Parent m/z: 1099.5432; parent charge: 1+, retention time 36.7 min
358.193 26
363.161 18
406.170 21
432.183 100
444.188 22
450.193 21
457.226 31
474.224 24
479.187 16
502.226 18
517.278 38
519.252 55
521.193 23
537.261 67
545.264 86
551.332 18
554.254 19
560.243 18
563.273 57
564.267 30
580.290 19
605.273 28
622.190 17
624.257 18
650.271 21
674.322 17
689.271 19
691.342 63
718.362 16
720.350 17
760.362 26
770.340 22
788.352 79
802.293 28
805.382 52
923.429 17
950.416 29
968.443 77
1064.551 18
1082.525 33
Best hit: AYQSIQNYL
Conf.: almost certain, 99%
Chemical formula: C50H74N12O16; Calculated monoisotopic mass: 1098.5346 Da; Mass error: +1.2 ppm; Backbone bonds with an ion: 6 of 8; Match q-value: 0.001; Organism: Homo sapiens; Measured neutral mass: 1098.536 Da; Stretches of unproven order: A1-Q3
Annotated peaks:
537.261 → y4
363.161 → b3
450.193 → b4
563.273 → b5
691.342 → b6
805.382 → b7
968.443 → b8
519.252 → y4-H2O
720.350 → y6-NH3
432.183 → b4-H2O
545.264 → b5-H2O
674.322 → b6-NH3
788.352 → b7-NH3
950.416 → b8-H2O
1082.525 → prec-NH3
406.170 → QNY internal
564.267 → b5 M+1

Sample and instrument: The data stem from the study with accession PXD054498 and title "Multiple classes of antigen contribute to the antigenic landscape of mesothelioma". Source organism: Homo sapiens. Sample conditions: material: pleural effusion cells; clinical group: epithelioid malignant pleural mesothelioma; extract: HLA class I peptides (W6/32 immunoprecipitation). The spectra come from peptides that were not subjected to protease digestion. Data acquired on Bruker Daltonics timsTOF series.